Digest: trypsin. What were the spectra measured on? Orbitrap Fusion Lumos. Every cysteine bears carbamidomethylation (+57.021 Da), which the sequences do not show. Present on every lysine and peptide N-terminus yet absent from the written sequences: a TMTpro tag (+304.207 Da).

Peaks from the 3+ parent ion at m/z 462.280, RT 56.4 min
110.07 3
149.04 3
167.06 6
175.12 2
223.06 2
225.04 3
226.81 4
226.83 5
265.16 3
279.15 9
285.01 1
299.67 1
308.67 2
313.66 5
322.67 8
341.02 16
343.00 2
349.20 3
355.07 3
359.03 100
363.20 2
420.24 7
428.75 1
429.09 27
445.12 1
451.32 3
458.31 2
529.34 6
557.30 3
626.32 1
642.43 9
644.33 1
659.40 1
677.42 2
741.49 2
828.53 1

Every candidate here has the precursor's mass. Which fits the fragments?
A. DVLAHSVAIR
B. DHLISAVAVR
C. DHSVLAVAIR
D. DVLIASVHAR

Answer: C

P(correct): 0.99
Peak labels: 175.12: y1, 458.31: y4, 529.34: y5, 642.43: y6, 741.49: y7, 828.53: y8, 420.24: b1, 557.30: b2, 279.15: b2++, 644.33: b3, 322.67: b3++, 428.75: b5++, 626.32: b3-H2O, 313.66: b3-H2O++, 363.20: b4-H2O++, 110.07: immonium H